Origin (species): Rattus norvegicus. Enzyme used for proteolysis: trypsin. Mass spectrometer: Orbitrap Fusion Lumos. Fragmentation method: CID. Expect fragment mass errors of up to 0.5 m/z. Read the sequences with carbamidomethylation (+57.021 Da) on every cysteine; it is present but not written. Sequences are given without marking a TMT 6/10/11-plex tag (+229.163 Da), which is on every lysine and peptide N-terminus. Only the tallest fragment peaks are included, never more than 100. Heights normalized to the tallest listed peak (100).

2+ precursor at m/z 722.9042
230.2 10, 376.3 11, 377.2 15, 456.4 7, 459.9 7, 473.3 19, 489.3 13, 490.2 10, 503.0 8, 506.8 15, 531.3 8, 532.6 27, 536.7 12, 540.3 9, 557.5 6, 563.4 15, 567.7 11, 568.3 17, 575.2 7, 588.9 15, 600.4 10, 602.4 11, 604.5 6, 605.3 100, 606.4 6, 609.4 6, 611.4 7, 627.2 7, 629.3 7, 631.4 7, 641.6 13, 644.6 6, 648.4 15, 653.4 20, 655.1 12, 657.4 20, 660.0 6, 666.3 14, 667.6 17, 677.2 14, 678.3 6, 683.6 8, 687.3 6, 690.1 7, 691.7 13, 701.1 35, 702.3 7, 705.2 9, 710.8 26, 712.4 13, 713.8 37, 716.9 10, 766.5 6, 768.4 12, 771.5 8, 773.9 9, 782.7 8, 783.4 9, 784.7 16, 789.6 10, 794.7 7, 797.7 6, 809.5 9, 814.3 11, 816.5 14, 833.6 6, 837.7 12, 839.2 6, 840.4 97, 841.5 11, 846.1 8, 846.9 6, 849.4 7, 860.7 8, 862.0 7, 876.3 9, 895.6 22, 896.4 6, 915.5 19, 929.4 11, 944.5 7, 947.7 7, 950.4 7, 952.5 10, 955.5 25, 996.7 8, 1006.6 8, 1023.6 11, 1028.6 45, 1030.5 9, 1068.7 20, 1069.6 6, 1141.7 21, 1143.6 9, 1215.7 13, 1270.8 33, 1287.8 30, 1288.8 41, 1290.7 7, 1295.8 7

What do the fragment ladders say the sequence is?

Precursor neutral mass is 1443.794 Da (m/z 722.9042, charge state 2+).

The y ions, taken from the C-terminus, build up from water plus a proton (19.018):
y? 840.4: +821.4 = residues not identified by this step
y? 955.5: +115.1 = D
y? 1068.7: +113.2 = L/I
From the final y ion to the whole peptide (MH+): 376.1 = F with the terminal +229.16

b ladder, starting at 1.007 for a proton, read from the N-terminus:
b1 377.2: +376.2 = F with the terminal +229.16
b3 605.3: +228.1 = maybe D + L/I, or E + V, or M + P, or N + N; order not shown
b4 768.4: +163.1 = Y
b5 915.5: +147.1 = F
b6 1028.6: +113.1 = L/I
b7 1141.7: +113.1 = L/I
b8 1270.8: +129.1 = E
Subtracting water and the last b ion from MH+: 156.0 = R

Matched to FIDYFLIER, 1443.796 Da calc. These steps cannot tell L from I.

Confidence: near certain, 99%
Explained peaks:
b3	605.3
y6	840.4
b6	1028.6
parent-H2O^2	713.8
b8	1270.8
y7	955.5
b7	1141.7
y8	1068.7
b5	915.5
b1	377.2
b4	768.4
y6 isotope	841.5
y8 isotope	1069.6
b3 isotope	606.4